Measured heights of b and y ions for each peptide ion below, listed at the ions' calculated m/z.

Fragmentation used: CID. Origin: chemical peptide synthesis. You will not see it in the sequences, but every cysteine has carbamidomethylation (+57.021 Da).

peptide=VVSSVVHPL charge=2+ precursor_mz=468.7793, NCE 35
[199.144,29] b2
[229.155,14] y2
[286.176,5] b3
[354.706,9] b7(2+)
[366.214,8] y3
[369.711,3] y7(2+)
[373.208,5] b4
[403.232,32] b8(2+)
[419.245,2] y8(2+)
[564.350,4] y5
[571.345,6] b6
[651.382,7] y6
[708.404,6] b7
[738.414,100] y7
[805.457,9] b8
[837.483,1] y8

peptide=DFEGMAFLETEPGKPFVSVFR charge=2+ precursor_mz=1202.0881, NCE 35
[508.288,4] y4
[607.356,2] y5
[651.244,3] b6
[746.893,2] y13(2+)
[754.425,1] y6
[798.313,7] b7
[803.435,3] y14(2+)
[851.477,48] y7
[876.970,7] y15(2+)
[911.397,6] b8
[912.488,9] y16(2+)
[978.008,2] y17(2+)
[979.572,4] y8
[1006.519,14] y18(2+)
[1036.594,4] y9
[1040.439,7] b9
[1041.498,2] b19(2+)
[1071.040,5] y19(2+)
[1133.647,100] y10
[1141.487,4] b10
[1144.575,27] y20(2+)
[1262.689,15] y11
[1270.530,4] b11
[1363.737,29] y12
[1492.779,25] y13
[1605.864,18] y14
[1752.932,9] y15
[1823.969,4] y16

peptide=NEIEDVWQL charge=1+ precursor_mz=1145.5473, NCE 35
[357.177,5] b3
[446.240,5] y3
[486.219,3] b4
[545.308,1] y4
[601.246,7] b5
[660.335,4] y5
[700.315,82] b6
[789.378,7] y6
[886.394,100] b7
[902.462,4] y7
[1014.453,84] b8

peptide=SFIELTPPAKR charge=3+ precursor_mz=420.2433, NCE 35
[235.108,26] b2
[236.156,3] y4(2+)
[284.682,14] y5(2+)
[303.214,2] y2
[335.206,5] y6(2+)
[348.192,7] b3
[391.748,11] y7(2+)
[456.269,26] y8(2+)
[477.234,2] b4
[512.811,100] y9(2+)
[568.357,2] y5
[590.318,1] b5
[691.366,3] b6

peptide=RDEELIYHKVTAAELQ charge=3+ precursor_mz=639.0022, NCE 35
[260.160,4] y2
[528.759,1] b8(2+)
[530.221,2] b4
[531.277,2] y5
[592.807,2] b9(2+)
[643.305,2] b5
[692.865,4] b11(2+)
[728.383,5] b12(2+)
[756.389,5] b6
[757.914,1] y13(2+)
[763.902,13] b13(2+)
[828.423,43] b14(2+)
[859.488,1] y8
[884.965,100] b15(2+)
[919.452,3] b7
[1056.511,2] b8

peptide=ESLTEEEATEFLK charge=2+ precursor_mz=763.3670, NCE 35
[260.197,7] y2
[330.166,4] b3
[407.265,31] y3
[431.214,6] b4
[536.308,42] y4
[560.256,11] b5
[598.788,12] y10(2+)
[637.356,55] y5
[655.330,22] y11(2+)
[689.299,9] b6
[698.846,3] y12(2+)
[708.393,51] y6
[818.341,8] b7
[837.435,59] y7
[889.379,8] b8
[966.478,100] y8
[990.426,7] b9
[1095.520,59] y9
[1119.469,8] b10
[1196.568,42] y10
[1266.537,6] b11
[1309.652,6] y11
[1379.621,14] b12

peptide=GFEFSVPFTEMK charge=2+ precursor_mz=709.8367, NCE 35
[205.097,1] b2
[278.153,2] y2
[334.140,6] b3
[407.196,2] y3
[481.208,6] b4
[508.244,3] y4
[543.270,2] y9(2+)
[568.240,10] b5
[607.792,5] y10(2+)
[655.312,2] y5
[667.309,36] b6
[681.326,3] y11(2+)
[752.365,100] y6
[851.433,19] y7
[911.430,1] b8
[938.465,24] y8
[1012.477,2] b9
[1085.534,15] y9
[1141.520,3] b10
[1214.576,2] y10
[1272.561,2] b11

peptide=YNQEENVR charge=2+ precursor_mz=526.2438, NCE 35
[175.119,13] y1
[274.187,13] y2
[278.114,42] b2
[388.230,52] y3
[406.172,17] b3
[444.712,16] y7(2+)
[517.273,71] y4
[535.215,7] b4
[646.315,55] y5
[664.257,4] b5
[774.374,100] y6
[778.300,2] b6
[877.369,4] b7
[888.417,7] y7

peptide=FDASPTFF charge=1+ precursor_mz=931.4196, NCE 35
[313.155,8] y2
[414.202,1] y3
[421.172,2] b4
[511.255,95] y4
[518.225,2] b5
[598.287,13] y5
[619.272,11] b6
[669.324,5] y6
[766.341,100] b7
[784.351,5] y7

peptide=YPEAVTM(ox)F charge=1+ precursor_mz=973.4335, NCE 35
[313.122,2] y2
[390.166,9] b3
[414.169,28] y3
[461.203,23] b4
[513.238,13] y4
[560.271,100] b5
[584.275,18] y5
[661.319,43] b6
[713.317,3] y6
[808.355,77] b7
[810.370,26] y7

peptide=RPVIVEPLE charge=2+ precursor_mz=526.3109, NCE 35
[254.161,2] b2
[261.145,5] y2
[347.716,2] b6(2+)
[353.230,2] b3
[358.197,59] y3
[396.242,38] b7(2+)
[452.784,24] b8(2+)
[466.314,10] b4
[487.240,13] y4
[565.382,25] b5
[586.308,4] y5
[694.425,100] b6
[699.392,2] y6
[791.477,4] b7
[798.461,1] y7
[904.561,45] b8

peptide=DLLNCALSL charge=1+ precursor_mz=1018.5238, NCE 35
[456.245,1] b4
[563.286,7] y5
[616.276,8] b5
[677.329,12] y6
[687.313,27] b6
[790.413,8] y7
[800.397,100] b7
[887.429,75] b8

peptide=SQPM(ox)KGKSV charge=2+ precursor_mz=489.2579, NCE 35
[205.118,5] y2
[216.098,38] b2
[323.155,1] b6(2+)
[381.713,76] y7(2+)
[387.202,5] b7(2+)
[390.235,3] y4
[430.718,16] b8(2+)
[518.330,2] y5
[645.302,3] b6
[665.365,1] y6
[762.418,100] y7
[773.397,10] b7